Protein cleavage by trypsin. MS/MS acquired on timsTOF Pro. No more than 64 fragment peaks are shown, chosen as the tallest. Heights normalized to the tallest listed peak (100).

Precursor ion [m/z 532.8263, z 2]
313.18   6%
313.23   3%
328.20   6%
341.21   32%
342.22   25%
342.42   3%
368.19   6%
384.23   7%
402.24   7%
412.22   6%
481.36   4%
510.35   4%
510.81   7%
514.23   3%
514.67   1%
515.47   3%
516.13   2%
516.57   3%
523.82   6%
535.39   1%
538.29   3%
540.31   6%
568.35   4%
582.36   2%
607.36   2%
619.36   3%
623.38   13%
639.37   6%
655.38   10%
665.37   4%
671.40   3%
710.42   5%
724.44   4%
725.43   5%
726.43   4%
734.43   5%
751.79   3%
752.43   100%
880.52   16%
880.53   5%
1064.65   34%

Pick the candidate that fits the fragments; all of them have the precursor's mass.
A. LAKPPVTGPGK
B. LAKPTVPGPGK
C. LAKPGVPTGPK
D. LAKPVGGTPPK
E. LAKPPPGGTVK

D.

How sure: 99%
Assignments: 341.21 y3, 655.38 y7, 752.43 y8, 880.53 y9, 313.23 b3, 623.38 b7, 724.44 b8, 538.29 y6-H2O, 734.43 y8-H2O, 402.24 b9-H2O^2, 523.82 p-H2O^2, 1064.65 p, 412.22 internal PVGGT